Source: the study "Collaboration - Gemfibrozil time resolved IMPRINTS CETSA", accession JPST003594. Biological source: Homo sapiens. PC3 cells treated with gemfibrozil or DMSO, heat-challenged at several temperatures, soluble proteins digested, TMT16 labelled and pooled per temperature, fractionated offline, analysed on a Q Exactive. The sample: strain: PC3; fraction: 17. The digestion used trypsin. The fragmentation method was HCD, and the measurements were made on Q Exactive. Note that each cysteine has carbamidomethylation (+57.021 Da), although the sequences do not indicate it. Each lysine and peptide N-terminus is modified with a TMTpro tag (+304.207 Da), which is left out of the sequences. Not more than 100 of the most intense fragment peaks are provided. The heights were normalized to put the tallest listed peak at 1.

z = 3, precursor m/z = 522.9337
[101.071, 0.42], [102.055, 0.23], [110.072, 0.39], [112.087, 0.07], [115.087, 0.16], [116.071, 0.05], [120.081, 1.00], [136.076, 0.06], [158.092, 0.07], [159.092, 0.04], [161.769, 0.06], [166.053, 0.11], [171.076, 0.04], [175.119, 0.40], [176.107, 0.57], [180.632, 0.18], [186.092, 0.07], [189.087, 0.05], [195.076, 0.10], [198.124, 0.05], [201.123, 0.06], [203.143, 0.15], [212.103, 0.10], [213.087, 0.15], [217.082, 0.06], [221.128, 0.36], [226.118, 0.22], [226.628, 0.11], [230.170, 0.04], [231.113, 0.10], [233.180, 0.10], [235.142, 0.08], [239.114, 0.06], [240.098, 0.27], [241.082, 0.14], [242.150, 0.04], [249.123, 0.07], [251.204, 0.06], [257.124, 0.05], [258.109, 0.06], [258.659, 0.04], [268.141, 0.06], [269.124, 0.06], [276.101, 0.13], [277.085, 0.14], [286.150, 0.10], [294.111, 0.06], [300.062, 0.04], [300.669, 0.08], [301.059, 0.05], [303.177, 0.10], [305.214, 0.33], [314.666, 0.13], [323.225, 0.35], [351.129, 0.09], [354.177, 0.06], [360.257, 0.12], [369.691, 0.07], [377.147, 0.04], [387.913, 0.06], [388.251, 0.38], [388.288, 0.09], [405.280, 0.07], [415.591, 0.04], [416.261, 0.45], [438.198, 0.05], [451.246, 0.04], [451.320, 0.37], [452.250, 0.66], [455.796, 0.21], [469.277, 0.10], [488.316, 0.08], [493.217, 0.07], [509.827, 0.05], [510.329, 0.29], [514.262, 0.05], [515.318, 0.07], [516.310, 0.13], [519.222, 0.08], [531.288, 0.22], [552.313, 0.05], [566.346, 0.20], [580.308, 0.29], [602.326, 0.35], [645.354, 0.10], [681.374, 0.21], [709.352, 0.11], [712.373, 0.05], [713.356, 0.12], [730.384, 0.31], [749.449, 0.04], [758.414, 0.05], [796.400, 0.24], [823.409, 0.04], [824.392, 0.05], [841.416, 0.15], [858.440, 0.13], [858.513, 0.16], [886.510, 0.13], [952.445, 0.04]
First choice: M[Oxidation]QEQQADLQR, probability 99%
Modified residues: oxidation on M1 | Precursor mass error: +0.0 ppm | Explained intensity: 33% | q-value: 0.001 | Species: Homo sapiens | Neutral mass: 1565.779 Da
Matched peaks: immonium Q = 101.071; immonium E = 102.055; immonium R-NH3 = 112.087; y_1-NH3 = 158.092; y_1 = 175.119; y_2-NH3 = 286.150; y_2 = 303.177; whole tag = 305.214; y_3 = 416.261; b_1 = 452.250; y_4-NH3 = 514.262; b_2-CH4SO = 516.310; y_4 = 531.288; a_2 = 552.313; b_2 = 580.308; y_5 = 602.326; b_3-CH4SO = 645.354; b_3 = 709.352; y_6-H2O = 712.373; y_6-NH3 = 713.356; y_6 = 730.384; y_7-NH3 = 841.416; y_7 = 858.440